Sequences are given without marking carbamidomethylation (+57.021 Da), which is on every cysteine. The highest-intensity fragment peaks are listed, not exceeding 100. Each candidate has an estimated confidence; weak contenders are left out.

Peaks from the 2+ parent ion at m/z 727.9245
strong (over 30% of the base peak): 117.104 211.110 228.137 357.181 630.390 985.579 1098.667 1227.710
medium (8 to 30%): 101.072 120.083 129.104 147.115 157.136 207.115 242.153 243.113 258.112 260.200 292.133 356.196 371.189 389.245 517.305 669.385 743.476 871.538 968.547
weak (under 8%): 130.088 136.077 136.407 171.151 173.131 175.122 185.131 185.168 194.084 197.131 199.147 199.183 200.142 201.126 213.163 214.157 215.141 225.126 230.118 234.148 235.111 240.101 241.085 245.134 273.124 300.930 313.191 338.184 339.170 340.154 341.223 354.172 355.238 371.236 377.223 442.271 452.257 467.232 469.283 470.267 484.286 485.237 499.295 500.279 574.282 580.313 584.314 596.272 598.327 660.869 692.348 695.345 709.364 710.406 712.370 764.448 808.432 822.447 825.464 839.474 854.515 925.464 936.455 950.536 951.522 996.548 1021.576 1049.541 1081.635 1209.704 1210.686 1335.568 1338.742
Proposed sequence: VQEINQILQELK
Confidence in the match: firm, 99%
Mods: none
Formula: C64H111N17O21
Calculated mass: 1453.8140 Da
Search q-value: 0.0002
Order taken from the database: V1-Q2
Annotated peaks:
Q immonium	101.072
y1-18	129.104
y1-17	130.088
y1	147.115
a2	200.142
b2-17	211.110
internal QI-28	214.157
b2	228.137
internal QE-28	230.118
internal QE-18	240.101
internal QI	242.153
internal NQ	243.113
internal QE	258.112
y2	260.200
b3-18	339.170
b3-17	340.154
internal QIL	355.238
internal INQ	356.196
b3	357.181
y3-18	371.236
y3	389.245
a4	442.271
b4-18	452.257
internal INQI	469.283
b4	470.267
y8-18^2	484.286
y4-18	499.295
y4-17	500.279
y4	517.305
b5	584.314
y5	630.390
y11-18^2	669.385
b6-17	695.345
b6	712.370
y6	743.476
b7-17	808.432
b7	825.464
y7-17	854.515
y7	871.538
y8-17	968.547
y8	985.579
y9-17	1081.635
y9	1098.667
y10-18	1209.704
y10-17	1210.686
y10	1227.710
y11-17	1338.742

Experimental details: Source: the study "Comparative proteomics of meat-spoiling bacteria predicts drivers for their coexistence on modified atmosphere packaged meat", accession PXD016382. Experimental condition: material: bacterial cells; medium: meat simulation medium; time: exponential growth phase. Digestion of the proteins employed trypsin. Acquisition details: instrument Q Exactive HF-X, fragmentation HCD.